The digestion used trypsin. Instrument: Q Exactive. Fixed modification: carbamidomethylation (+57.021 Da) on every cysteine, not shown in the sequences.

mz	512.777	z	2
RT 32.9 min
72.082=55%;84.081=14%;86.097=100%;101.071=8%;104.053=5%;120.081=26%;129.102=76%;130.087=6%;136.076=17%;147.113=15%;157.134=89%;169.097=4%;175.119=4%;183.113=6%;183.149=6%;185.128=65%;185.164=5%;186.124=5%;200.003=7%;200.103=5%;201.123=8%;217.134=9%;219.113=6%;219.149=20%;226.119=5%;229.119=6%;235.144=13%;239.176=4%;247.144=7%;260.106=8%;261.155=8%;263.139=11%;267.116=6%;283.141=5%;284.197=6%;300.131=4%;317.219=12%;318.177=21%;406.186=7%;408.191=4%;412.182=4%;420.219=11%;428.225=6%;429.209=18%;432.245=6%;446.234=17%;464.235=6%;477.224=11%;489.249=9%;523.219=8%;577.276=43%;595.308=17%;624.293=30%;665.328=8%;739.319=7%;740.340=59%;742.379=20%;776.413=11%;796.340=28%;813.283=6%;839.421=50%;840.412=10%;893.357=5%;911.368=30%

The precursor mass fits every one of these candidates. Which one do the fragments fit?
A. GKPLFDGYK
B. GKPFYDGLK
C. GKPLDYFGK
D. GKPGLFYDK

B

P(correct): 0.99
Labelled peaks:
  86.097 immonium L/I
  129.102 y(1)-H2O
  120.081 immonium F
  742.379 y(6)
  136.076 immonium Y
  595.308 y(5)
  147.113 y(1)
  84.081 immonium K-NH3
  317.219 y(3)
  420.219 y(7)²⁺
  523.219 internal PFYD
  432.245 y(4)
  130.087 y(1)-NH3
  186.124 b(2)
  408.191 internal PFY
  169.097 b(2)-NH3
Looks chimeric with: IDGDFAACR, charge 2, m/z 512.73; its peaks: y(1) 175.119, b(2) 229.119, y(3) 406.186, y(4) 477.224, y(5) 624.293, y(6) 739.319, y(7) 796.340, y(8) 911.368